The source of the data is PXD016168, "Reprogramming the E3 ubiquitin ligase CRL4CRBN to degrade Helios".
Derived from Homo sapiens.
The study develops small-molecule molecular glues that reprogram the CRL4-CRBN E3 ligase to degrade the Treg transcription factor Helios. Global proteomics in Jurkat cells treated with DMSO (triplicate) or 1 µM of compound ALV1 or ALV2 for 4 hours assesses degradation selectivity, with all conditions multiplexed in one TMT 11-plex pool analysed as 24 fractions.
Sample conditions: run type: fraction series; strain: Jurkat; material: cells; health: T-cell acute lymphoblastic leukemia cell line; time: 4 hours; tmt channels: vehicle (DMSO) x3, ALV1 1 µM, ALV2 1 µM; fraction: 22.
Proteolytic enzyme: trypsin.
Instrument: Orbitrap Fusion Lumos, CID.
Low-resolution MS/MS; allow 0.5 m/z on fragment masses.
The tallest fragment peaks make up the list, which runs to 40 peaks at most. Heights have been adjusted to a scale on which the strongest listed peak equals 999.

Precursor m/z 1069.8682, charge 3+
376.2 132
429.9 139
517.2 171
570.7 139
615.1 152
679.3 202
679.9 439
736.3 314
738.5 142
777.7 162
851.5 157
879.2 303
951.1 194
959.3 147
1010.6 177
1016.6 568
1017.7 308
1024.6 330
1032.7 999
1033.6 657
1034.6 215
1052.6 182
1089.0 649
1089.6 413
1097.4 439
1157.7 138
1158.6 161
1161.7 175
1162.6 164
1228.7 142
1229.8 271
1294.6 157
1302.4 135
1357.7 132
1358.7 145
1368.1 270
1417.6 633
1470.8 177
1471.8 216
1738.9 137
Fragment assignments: y1 +K(+229.16) at 376.2; y7 at 1032.7; y7++ at 517.2; y8 +E at 1161.7; b5++ at 429.9; b8 +LSV at 1157.7; b9 +A at 1228.7; b9++ at 615.1; b10 +E at 1357.7; b10++ at 679.3; b11 +I at 1470.8; b11++ at 736.3; b17++ at 1089.0; b20++ +PAN at 1229.8; b12-H2O++ at 777.7; y7 13C at 1033.6
Sequence: (+229.16)-AYHEQLSVAEITN(-17.03)AC(+57.02)FEPANQM(+15.99)VK(+229.16)
Est. probability: 30%
Observed mass: 3206.583 Da